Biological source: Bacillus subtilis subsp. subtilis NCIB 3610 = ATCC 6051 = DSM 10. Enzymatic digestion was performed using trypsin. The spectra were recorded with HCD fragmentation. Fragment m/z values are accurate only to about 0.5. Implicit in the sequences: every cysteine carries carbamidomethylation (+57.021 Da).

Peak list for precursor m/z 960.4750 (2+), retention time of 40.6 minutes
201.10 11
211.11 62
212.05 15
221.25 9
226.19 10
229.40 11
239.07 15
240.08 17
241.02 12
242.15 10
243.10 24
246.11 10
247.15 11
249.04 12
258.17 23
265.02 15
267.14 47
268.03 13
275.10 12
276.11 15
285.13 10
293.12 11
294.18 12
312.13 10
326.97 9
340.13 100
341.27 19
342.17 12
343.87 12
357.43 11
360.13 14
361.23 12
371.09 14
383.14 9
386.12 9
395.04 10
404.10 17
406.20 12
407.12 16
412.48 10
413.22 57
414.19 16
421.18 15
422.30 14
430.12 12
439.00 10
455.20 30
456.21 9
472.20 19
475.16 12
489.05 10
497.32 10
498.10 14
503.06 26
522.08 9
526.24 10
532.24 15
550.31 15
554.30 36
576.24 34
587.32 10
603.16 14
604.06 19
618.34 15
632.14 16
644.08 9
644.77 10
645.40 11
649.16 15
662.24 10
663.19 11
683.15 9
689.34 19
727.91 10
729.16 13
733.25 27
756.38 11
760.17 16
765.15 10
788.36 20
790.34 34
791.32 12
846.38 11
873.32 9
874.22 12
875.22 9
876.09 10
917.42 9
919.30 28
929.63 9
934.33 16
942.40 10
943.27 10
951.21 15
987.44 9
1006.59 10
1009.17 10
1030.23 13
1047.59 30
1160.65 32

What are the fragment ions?
276.11 [y2 +EK] | 413.22 [y3 +H] | 576.24 [y4 +Y] | 689.34 [y5 +L] | 790.34 [y6 +T] | 919.30 [y7 +E] | 1047.59 [y8 +Q] | 1160.65 [y9 +L] | 211.11 [b2 +PI] | 340.13 [b3 +E] | 503.06 [b4 +Y] | 632.14 [b5 +E] | 760.17 [b6 +Q] | 873.32 [b7 +L] | 312.13 [a3] | 475.16 [a4] | 414.19 [y3 isotope] | 791.32 [y6 isotope]

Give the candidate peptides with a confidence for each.
PIEYEQLQETLYHEK - 0.99

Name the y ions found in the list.
y2, y3, y4, y5, y6, y7, y8 and y9.

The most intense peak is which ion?
It is b3 at m/z 340.13: the first 3 residues (PIE), charge 1+.

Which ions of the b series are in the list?
b2, b3, b4, b5, b6 and b7.

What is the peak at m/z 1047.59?
m/z 1047.59 represents y8, namely the last 8 residues (QETLYHEK), charge 1+.